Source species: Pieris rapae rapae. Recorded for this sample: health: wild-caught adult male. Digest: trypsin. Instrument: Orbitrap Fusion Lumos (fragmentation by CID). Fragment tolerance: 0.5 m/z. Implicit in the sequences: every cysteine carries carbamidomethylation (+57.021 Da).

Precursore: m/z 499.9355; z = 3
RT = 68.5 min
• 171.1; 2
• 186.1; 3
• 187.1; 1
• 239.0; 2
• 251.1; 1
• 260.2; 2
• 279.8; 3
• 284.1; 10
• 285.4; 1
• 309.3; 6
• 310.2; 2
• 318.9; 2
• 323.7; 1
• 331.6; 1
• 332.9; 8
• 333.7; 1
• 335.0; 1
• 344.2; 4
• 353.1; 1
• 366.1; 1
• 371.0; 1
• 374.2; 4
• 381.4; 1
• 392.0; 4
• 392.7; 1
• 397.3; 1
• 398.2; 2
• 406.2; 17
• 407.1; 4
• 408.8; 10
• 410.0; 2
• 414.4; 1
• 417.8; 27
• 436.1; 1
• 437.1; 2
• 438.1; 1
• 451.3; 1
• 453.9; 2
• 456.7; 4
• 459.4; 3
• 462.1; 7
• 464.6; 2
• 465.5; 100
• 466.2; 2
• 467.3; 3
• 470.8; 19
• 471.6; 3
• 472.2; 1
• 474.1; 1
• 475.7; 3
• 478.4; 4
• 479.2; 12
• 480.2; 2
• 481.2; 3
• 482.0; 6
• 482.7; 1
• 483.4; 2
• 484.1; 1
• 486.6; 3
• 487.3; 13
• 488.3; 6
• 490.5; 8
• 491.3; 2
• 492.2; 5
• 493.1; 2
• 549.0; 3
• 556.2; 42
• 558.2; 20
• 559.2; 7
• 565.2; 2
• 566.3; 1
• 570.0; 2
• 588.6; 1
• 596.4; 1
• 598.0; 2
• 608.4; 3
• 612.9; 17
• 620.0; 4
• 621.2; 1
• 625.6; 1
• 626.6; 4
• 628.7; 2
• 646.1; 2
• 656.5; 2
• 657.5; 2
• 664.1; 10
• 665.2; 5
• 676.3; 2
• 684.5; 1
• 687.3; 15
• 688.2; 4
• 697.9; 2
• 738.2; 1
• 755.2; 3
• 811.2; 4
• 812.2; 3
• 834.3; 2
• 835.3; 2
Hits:
1) GKYSEVFEAINIK 99%
Formula: C69H108N16O21
Theoretical neutral mass: 1496.7875 Da
Matched intensity: 34%
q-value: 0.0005
Source protein: Casein kinase II subunit alpha (PIBRA_LOCUS7686, A0A9P0XDU3)
Residues: 1430-1442
Neutral mass: 1496.785 Da
Marked peaks: y3 = 374.2; y4 = 487.3; y5 = 558.2; y6 = 687.3; y6^2 = 344.2; y7 = 834.3; y7^2 = 417.8; y8^2 = 467.3; b2 = 186.1; b5 = 565.2; b6 = 664.1; b7 = 811.2; b7^2 = 406.2; b8^2 = 470.8; y7-H2O^2 = 408.8; y4 13C = 488.3; y5 13C = 559.2; b6 13C = 665.2; y6 13C = 688.2; b7 13C = 812.2; y7 13C = 835.3